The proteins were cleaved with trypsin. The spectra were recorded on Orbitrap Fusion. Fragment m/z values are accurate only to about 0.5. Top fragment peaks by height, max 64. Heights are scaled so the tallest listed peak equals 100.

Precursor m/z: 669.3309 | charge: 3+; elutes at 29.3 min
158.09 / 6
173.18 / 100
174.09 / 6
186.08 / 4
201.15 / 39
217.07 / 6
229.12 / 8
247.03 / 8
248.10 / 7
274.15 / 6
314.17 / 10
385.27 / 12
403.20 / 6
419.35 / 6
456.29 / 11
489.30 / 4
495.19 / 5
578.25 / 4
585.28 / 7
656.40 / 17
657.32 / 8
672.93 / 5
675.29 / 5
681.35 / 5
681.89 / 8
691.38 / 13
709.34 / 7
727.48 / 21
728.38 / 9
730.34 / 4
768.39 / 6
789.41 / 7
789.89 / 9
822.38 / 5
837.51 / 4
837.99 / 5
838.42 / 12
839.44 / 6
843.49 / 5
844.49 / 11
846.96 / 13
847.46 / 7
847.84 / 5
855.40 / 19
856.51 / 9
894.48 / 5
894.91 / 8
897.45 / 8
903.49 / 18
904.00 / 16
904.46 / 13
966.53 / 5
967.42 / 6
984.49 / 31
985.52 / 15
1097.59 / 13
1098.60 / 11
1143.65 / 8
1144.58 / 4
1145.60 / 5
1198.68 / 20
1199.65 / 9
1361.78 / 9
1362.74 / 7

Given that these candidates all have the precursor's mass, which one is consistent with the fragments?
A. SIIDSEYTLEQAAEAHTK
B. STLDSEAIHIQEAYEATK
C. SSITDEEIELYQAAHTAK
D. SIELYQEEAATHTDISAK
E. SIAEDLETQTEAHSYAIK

Answer: A
How many b and y ions match? 18 for A, 3 for B, 4 for C, 5 for D and 5 for E.

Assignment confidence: 99%
Matched peaks: 173.18 [a2]; 201.15 [b2]; 314.17 [b3]; 385.27 [y3]; 456.29 [y4]; 585.28 [y5]; 656.40 [y6]; 657.32 [y6 13C]; 681.35 [y12^2]; 709.34 [y7-18]; 727.48 [y7]; 728.38 [y7 13C]; 789.41 [y14^2]; 837.51 [y8-18]; 837.99 [y15-18^2]; 838.42 [y8-17 or y15-17^2]; 846.96 [y15^2]; 855.40 [y8]; 856.51 [y8 13C]; 894.48 [y16-18^2]; 903.49 [y16^2]; 966.53 [y9-18]; 984.49 [y9]; 985.52 [y9 13C]; 1097.59 [y10]; 1198.68 [y11]; 1199.65 [y11 13C]; 1361.78 [y12]; 1362.74 [y12 13C]